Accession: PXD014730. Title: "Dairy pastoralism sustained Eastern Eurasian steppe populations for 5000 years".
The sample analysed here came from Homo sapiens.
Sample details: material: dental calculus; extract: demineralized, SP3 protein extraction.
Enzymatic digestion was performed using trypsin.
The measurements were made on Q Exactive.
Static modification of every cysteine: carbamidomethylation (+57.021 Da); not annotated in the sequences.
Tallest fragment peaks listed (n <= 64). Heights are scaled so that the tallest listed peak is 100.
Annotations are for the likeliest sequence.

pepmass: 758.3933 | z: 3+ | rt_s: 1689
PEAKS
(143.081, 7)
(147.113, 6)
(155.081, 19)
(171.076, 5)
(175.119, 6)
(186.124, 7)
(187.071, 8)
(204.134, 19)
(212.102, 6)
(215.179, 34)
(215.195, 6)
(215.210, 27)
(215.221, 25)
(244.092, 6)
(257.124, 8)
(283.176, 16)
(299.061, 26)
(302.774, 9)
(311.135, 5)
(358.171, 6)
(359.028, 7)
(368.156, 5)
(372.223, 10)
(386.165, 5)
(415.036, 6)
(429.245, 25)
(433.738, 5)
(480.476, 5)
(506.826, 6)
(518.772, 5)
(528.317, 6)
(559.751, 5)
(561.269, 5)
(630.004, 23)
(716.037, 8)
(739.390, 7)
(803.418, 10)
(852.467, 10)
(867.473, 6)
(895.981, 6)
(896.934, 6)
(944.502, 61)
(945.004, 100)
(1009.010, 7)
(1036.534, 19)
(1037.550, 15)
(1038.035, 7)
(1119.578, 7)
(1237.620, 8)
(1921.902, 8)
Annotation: [(147.113, "y1"), (186.124, "y2-H2O"), (204.134, "y2"), (257.124, "b4"), (283.176, "PGK internal"), (358.171, "a5"), (368.156, "b5-H2O"), (372.223, "y4"), (386.165, "b5"), (429.245, "y5"), (433.738, "y10(2+)"), (518.772, "y12(2+)"), (528.317, "y6"), (561.269, "b13-NH3(2+)"), (739.390, "y16(2+)"), (803.418, "y18(2+)"), (867.473, "y19(2+)"), (895.981, "y20(2+)"), (944.502, "y21(2+)"), (945.004, "y21(2+) iso1"), (1009.010, "y22(2+)"), (1036.534, "y12"), (1037.550, "y23(2+)"), (1237.620, "b14")]
Candidates, best first:
1. GAAGEPGKAGERGVP(ox)GPP(ox)GAVGPAGK [likely, 70%]
2. something unlisted [unlikely, 30%]